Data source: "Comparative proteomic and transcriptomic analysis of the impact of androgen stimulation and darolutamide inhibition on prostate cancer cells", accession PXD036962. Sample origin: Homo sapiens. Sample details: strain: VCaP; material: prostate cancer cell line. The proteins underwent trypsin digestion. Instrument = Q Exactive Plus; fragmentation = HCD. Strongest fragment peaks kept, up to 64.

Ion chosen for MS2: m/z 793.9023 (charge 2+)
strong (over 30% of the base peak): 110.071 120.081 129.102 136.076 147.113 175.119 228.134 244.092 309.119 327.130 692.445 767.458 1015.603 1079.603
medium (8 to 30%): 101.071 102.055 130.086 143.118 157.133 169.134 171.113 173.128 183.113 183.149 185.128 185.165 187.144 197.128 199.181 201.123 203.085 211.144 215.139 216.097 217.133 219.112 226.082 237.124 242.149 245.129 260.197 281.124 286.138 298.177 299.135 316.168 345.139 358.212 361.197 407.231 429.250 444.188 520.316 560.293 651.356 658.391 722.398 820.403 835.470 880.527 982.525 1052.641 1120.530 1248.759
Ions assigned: 102.055 = a1+; 120.081 = imm(F); 129.102 = y1-H2O+; 130.086 = y1-NH3+; 136.076 = imm(Y); 147.113 = y1+; 216.097 = a2+; 226.082 = b2-H2O+; 244.092 = b2+; 260.197 = y2+; 316.168 = internal LAM; 327.130 = b3-H2O+; 345.139 = b3+; 358.212 = internal PFL; 407.231 = y3+; 429.250 = internal PFLA; 520.316 = y4+; 560.293 = internal PFLAM; 651.356 = y5+; 658.391 = y6-CH4SO+; 722.398 = y6+; 835.470 = y7+; 1015.603 = y9-CH4SO+; 1079.603 = y9+
ID: ENTYPFLAMIM[Oxidation]LK (confidence 99%)
Mods: oxidation on M11 | Monoisotopic mass: 1585.7884 Da | Mass error: +1.0 ppm | Matched intensity: 47% | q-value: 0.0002 | From protein: FAS-associated factor 2 (FAF2, Q96CS3) | Measured neutral mass: 1585.790 Da | Order not shown by the fragments: E1-N2, P5-F6